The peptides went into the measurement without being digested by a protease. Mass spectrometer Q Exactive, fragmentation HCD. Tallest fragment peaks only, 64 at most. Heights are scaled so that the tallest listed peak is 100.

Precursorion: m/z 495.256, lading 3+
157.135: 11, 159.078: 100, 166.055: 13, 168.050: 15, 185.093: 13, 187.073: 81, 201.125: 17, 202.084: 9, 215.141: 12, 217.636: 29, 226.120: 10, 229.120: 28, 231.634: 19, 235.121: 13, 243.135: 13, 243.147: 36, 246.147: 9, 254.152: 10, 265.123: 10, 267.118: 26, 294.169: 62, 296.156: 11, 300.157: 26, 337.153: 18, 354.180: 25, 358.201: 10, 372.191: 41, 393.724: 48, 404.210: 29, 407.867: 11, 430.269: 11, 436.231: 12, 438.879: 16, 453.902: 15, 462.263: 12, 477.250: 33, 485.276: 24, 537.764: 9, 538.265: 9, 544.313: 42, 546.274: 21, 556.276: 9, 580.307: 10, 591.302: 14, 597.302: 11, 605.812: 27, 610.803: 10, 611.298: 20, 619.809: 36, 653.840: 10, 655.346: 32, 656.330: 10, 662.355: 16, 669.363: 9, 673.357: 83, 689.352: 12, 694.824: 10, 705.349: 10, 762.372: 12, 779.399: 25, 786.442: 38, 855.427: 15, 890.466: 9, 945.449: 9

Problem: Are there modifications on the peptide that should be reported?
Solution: Negative.

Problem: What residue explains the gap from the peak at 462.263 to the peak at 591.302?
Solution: That is a gap of 129.039, so it matches glutamate (E) (residue mass 129.043).

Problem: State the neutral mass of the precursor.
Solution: It comes to 1482.746 Da, via (m/z − 1.00728) × 3.

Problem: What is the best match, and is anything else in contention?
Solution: RHPAENGKSNFLN
Assignment confidence: confident
Other contenders: nothing close

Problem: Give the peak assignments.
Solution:
229.120,y2-NH3
231.634,b4++
246.147,y2
294.169,b2
296.156,b5++
462.263,b4
477.250,internal KSNF
537.764,b10-NH3++
538.265,y10-H2O++
546.274,b10++
591.302,b5
597.302,internal PAENGK
610.803,b11-H2O++
611.298,b11-NH3++
619.809,b11++
705.349,b6
762.372,b7
890.466,b8